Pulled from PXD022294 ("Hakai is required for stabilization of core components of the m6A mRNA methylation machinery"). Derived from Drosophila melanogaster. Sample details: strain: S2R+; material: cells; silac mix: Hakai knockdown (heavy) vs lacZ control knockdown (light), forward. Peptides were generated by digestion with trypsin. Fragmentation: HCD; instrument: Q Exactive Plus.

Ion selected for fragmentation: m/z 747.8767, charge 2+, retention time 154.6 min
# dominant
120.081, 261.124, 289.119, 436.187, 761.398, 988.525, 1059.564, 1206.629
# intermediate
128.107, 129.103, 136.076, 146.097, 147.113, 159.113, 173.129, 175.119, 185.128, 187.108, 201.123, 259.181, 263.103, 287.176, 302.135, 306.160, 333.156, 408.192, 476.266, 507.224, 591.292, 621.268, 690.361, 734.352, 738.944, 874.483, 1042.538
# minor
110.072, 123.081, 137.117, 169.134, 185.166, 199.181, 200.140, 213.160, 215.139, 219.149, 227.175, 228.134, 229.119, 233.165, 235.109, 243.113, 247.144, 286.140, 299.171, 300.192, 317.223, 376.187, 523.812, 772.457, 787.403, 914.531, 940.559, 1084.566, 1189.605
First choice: [Delta:H(2)C(2)]-DFFANLAVDAVMR
Probability: 90%
Modifications: an acetaldehyde adduct on the N-terminus; Theoretical neutral mass: 1493.7337 Da; Share of listed intensity explained: 69%; Bond coverage: 10 of 12; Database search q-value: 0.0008; Protein's organism: Drosophila melanogaster; Observed mass: 1493.739 Da; Order taken from the database: D1-F2, A10-V11
Labelled peaks: b2 = 289.119, a2 = 261.124, y7 = 761.398, y9 = 988.525, Imm-F = 120.081, y10 = 1059.564, b3 = 436.187, y11 = 1206.629, y6 = 690.361, b6 = 734.352, y8 = 874.483, y4 = 476.266, b4 = 507.224, y5 = 591.292, y1 = 175.119, b5 = 621.268, y10-NH3 = 1042.538, internal-LA = 185.128, y2 = 306.160, internal-FAN = 333.156, a3 = 408.192, internal-ANL = 299.171, internal-AVD = 286.140, internal-NL = 228.134, internal-NL-CO = 200.140